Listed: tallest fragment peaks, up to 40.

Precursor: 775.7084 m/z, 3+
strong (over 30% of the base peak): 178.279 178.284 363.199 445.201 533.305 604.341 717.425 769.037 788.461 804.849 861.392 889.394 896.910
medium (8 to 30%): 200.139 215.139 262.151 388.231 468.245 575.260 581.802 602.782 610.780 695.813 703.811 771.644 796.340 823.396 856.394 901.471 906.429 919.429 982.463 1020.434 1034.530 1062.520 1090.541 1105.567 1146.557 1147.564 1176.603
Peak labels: y5 (533.31) | y6 (604.34) | y3 (363.20) | b18++ (896.91) | b17++ (861.39) | y7 (717.43) | b16++ (804.85) | b9++ (445.20) | y8 (788.46) | b9 (889.39) | y11 (1105.57) | b11++ (575.26) | b14++ (703.81) | b12++ (610.78) | y10 (1034.53) | y12 (1176.60) | b16-NH3++ (796.34) | internal IT (215.14) | y2 (262.15)
Top hit: RNAM(ox)GASNAM(ox)IAADMALAGITSR
Probability correct: 99%
Also possible: none in contention
Formula: C92H161N31O33S3; Monoisotopic mass: 2324.1035 Da; Precursor mass error: -0.1 ppm; Share of listed intensity explained: 55%; From protein: Probable L-serine dehydratase, alpha chain (sdaAA, O34607); Position in protein: 222-244; Organism: Bacillus subtilis

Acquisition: This sample is of Bacillus subtilis subsp. subtilis str. 168 origin. Recorded for this sample: strain: 168; material: cells, soluble proteome; treatment: in-cell crosslinking with DSSO; extract: crosslinked peptides enriched by cation exchange and size exclusion chromatography. Protein cleavage by trypsin. The instrument was Orbitrap Fusion Lumos.